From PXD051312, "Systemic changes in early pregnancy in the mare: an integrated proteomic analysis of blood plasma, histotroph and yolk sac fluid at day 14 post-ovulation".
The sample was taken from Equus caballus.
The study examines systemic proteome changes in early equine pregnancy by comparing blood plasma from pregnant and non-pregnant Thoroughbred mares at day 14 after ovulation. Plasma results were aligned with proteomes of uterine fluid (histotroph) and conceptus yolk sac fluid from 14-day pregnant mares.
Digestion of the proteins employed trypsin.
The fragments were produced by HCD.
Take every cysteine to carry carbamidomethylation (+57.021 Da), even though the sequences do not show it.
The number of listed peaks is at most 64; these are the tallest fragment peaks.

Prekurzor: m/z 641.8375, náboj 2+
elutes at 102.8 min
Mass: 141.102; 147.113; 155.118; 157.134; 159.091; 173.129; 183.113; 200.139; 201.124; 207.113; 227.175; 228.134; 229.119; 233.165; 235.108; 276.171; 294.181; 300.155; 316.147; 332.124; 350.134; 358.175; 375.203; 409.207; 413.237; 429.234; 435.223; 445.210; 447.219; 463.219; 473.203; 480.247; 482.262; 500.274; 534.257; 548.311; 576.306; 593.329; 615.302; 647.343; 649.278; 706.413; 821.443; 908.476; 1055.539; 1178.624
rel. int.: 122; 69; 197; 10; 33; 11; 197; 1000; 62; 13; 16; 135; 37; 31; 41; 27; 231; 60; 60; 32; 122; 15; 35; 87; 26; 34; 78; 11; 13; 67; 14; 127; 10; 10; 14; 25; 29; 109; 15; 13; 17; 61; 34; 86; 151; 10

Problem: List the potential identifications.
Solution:
* NIFSDILADFK [99%]

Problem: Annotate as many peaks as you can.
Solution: 200.139 (a2) | 294.181 (y2) | 1055.539 (y9) | 228.134 (b2) | 480.247 (y4) | 350.134 (internal FSD) | 593.329 (y5) | 409.207 (y3) | 908.476 (y8) | 147.113 (y1) | 463.219 (y4-NH3) | 201.124 (internal DI-CO) | 706.413 (y6) | 300.155 (internal LAD) | 235.108 (internal FS) | 229.119 (internal DI) | 375.203 (b3) | 429.234 (internal SDIL) | 821.443 (y7) | 332.124 (internal FSD-H2O) | 576.306 (y5-NH3) | 276.171 (y2-H2O) | 413.237 (internal DILA) | 227.175 (internal IL) | 358.175 (b3-NH3) | 207.113 (internal FS-CO) | 445.210 (b4-NH3)

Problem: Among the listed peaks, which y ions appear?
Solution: y1, y2, y3, y4, y5, y6, y7, y8 and y9.

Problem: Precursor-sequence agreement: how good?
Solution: We calculate m/z 641.8375, so the error is 0.0 ppm.